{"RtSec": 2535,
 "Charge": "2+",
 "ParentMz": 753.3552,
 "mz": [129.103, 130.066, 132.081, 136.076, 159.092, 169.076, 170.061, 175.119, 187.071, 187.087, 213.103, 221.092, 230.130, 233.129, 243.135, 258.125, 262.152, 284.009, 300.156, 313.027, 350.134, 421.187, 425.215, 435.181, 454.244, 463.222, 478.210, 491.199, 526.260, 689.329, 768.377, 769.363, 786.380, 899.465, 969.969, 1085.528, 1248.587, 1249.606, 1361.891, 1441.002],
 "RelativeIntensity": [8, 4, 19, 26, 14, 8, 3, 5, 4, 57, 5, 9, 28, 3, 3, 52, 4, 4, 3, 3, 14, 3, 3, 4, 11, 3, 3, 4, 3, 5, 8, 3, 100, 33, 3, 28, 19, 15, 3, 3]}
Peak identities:
imm(Y)	136.076
imm(W)	159.092
y1	175.119
internal GE	187.071
internal YG	221.092
a2	230.130
internal EL	243.135
b2	258.125
y2	262.152
internal GEL	300.156
internal YGE	350.134
b3	421.187
y3	425.215
internal YGEL	463.222
b4	478.210
y4	526.260
y5	689.329
y6-H2O	768.377
y6	786.380
y7	899.465
y9	1085.528
y10	1248.587
ID: AWYGELPYTYSR
Chance of being right: 0.90
Mods: none
Formula: C72H96N16O20
Theoretical neutral mass: 1504.6987 Da
Precursor error: -1.9 ppm
Explained intensity: 70%
Bond coverage: 10 of 11
Protein: Alpha-ketoglutarate-dependent dioxygenase alkB homolog 3 (ALKBH3, Q96Q83)
Protein positions: 134-145
Order taken from the database: A1-W2

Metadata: The sample was sourced from Homo sapiens. How were the ions fragmented? By HCD.